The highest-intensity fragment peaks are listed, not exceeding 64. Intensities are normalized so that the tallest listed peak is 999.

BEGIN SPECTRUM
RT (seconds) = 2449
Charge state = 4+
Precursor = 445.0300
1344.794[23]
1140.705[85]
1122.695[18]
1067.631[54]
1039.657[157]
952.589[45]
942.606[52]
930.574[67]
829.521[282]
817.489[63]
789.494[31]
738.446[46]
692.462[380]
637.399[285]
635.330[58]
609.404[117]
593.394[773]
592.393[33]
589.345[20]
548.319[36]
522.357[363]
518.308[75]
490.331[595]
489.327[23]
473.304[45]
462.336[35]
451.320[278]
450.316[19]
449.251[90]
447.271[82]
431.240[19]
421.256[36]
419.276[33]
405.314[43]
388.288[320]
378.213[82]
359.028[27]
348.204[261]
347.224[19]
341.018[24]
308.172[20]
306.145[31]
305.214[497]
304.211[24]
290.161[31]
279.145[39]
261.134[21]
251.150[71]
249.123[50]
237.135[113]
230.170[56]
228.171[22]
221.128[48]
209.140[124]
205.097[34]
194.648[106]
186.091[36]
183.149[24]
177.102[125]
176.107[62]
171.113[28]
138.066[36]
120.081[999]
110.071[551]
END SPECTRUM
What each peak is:
120.081  imm. F
593.394  y3
490.331  b2
110.071  imm. H
305.214  cleaved tag
692.462  y4
522.357  y2
637.399  b3
829.521  y5
451.320  y1
348.204  PLH internal
1039.657  y7
177.102  GF-CO internal
209.140  HV-CO internal
609.404  a3
237.135  HV internal
449.251  TPLH internal
1140.705  y8
447.271  PLHV internal
518.308  PLHVA internal
251.150  LH internal
930.574  b6-H2O
817.489  b5-H2O
1067.631  b7-H2O
942.606  y6
249.123  FT internal
221.128  FT-CO internal
738.446  b4
473.304  b2-NH3
405.314  a1
421.256  LHVA internal
462.336  a2
205.097  GF internal
306.145  GFT internal
171.113  VA internal
1344.794  y10
589.345  PLHVAA internal
308.172  HVA internal
347.224  y7 3+
1122.695  y8-H2O
Proposed peptide: [TMTpro]-KGFTPLHVAAK[TMTpro]
Estimated confidence: probable, 95%
Molecular formula: C71[13C]14H139N17[15N]4O19 | Precursor error: +0.1 ppm | Bonds covered: 10 of 10 | Residues whose order the peaks leave open: none

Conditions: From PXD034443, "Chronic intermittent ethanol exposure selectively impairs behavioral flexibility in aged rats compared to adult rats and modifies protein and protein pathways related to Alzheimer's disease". This one is from Rattus norvegicus. The sample: material: hippocampus; time: young adult (8 weeks old at start); tmt mix: ethanol gavage and water gavage rats; fraction: 15. Digestion enzyme: trypsin. Tandem mass spectra were obtained on Q Exactive HF.